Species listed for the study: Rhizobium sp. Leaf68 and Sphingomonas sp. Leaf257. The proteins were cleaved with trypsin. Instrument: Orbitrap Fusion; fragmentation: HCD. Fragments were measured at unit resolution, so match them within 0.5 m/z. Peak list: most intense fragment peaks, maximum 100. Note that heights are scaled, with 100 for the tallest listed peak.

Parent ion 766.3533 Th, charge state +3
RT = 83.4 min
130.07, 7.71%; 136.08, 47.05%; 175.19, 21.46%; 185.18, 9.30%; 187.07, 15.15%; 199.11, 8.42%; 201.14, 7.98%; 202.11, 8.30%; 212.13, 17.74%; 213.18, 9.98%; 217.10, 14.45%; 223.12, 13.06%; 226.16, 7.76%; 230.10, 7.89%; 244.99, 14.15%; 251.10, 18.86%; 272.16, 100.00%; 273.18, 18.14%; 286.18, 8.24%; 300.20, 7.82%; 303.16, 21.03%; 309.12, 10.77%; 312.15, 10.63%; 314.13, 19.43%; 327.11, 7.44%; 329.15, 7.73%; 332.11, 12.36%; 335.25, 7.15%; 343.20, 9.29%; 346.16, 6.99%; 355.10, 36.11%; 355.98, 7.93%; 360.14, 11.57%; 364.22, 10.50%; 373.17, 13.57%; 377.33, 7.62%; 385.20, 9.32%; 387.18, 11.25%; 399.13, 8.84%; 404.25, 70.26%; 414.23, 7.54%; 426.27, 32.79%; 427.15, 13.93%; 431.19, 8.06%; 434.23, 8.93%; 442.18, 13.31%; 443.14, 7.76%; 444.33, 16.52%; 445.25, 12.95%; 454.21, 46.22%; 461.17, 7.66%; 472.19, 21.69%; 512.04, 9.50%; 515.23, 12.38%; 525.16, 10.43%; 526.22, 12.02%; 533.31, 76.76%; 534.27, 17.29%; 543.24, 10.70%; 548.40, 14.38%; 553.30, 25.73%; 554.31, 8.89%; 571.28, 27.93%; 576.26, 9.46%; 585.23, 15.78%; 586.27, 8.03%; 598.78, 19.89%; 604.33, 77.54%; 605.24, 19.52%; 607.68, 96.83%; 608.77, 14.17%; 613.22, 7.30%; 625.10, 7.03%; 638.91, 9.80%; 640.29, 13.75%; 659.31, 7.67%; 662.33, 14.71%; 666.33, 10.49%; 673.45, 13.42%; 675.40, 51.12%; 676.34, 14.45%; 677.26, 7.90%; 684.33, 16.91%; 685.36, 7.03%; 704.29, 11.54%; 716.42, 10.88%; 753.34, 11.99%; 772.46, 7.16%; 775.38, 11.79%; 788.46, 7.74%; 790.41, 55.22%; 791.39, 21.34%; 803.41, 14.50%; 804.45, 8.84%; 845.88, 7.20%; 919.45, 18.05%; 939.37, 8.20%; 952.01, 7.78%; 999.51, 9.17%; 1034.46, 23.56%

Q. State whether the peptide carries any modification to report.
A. No, nothing to report.

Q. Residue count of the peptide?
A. Residues: 21.

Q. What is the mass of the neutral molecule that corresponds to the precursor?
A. By the relation M = (m/z − 1.00728) × 3, M is 2296.038 Da.

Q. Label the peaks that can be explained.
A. y1 +R at 175.19 | y2 +Q at 303.16 | y3 +T at 404.25 | y4 +E at 533.31 | y5 +A at 604.33 | y6 +A at 675.40 | y7 +D at 790.41 | y8 +E at 919.45 | y9 +D at 1034.46 | b2 +EG at 187.07 | b4 +AD at 373.17 | b5 +V at 472.19 | b6 +V at 571.28 | b7 +I at 684.33 | y3-NH3 at 387.18 | y7-H2O at 772.46 | b4-H2O at 355.10 | b5-H2O at 454.21 | b6-H2O at 553.30 | b7-H2O at 666.33 | a3 at 230.10 | y2-NH3 or b6(2+) at 286.18 | immonium Y at 136.08 | b4-H2O 13C at 355.98 | y4 13C at 534.27 | b6-H2O 13C at 554.31 | y5 13C at 605.24 | y6 13C at 676.34 | b7 13C at 685.36 | y7 13C at 791.39

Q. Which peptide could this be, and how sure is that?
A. {"EGADVVISYLSEDEDAAETQR": "almost certain"}

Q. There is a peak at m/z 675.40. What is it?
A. That's y6 at m/z 675.40, in other words the last 6 residues (AAETQR), charge 1+.

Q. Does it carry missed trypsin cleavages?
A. The peptide contains none.

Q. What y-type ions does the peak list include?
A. y1, y2, y3, y4, y5, y6, y7, y8 and y9.